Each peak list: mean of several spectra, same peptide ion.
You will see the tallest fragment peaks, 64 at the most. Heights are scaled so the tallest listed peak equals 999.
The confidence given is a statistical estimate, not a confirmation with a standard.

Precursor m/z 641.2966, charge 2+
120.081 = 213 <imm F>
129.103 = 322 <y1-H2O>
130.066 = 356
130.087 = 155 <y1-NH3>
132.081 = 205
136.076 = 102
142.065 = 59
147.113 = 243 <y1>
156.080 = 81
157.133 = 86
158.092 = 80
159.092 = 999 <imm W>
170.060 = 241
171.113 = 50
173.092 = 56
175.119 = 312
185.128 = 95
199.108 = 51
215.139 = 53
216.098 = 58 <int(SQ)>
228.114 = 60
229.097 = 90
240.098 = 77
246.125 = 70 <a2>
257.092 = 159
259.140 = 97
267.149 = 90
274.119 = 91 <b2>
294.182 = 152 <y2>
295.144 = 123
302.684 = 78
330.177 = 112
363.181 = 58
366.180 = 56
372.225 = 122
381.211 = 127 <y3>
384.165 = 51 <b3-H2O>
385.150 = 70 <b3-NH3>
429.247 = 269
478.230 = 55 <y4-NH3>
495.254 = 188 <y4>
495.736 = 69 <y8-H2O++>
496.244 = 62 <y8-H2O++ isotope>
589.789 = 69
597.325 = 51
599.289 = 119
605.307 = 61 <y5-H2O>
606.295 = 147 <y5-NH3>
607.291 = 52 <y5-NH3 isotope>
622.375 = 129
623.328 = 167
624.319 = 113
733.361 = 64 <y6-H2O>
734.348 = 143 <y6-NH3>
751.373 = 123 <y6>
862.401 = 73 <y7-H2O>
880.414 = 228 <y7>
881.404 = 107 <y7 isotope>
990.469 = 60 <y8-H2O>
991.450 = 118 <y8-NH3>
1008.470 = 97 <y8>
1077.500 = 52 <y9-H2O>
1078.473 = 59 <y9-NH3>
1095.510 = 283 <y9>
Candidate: WSQEQQNSFK 99%
Mods: none; Chemical formula: C56H80N16O19; Calculated monoisotopic mass: 1280.5786 Da; Matched intensity: 54%; Residues whose order the peaks leave open: none

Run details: Biological source: Escherichia coli. The technique used to fragment the peptides was HCD.